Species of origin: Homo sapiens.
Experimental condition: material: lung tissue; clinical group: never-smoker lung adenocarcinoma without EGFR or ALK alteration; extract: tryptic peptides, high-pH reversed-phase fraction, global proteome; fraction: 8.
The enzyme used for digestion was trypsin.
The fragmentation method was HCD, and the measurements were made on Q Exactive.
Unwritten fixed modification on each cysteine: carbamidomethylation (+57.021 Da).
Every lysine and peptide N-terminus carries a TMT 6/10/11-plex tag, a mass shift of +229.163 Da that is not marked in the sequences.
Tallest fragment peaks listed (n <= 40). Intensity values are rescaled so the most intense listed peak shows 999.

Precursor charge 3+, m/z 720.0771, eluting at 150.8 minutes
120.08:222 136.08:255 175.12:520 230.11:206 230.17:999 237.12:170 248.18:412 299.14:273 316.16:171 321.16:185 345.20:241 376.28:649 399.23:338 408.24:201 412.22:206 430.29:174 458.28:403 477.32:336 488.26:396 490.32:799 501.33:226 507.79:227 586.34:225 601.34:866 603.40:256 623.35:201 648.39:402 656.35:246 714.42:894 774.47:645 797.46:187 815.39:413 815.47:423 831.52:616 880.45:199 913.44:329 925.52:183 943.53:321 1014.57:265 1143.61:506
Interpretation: EELLTQAEIQGNINK
P(correct): 0.99
Mods: only the fixed ones
Molecular formula: C88[13C]8H162N22[15N]2O31
Calculated monoisotopic mass: 2157.2047 Da
Error: +2.2 ppm
Share of listed intensity explained: 51%
Backbone bonds with an ion: 11 of 14
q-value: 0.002
Neutral mass: 2157.209 Da
Termini: one end was not made by the enzyme
Peak identities:
230.11	internal-TQ
230.17	tag ion
376.28	y1
488.26	b2
490.32	y2
601.34	b3
603.40	y3
714.42	b4
774.47	y5
797.46	b5-H2O
815.47	b5
925.52	b6-H2O
943.53	b6
1014.57	b7
1143.61	b8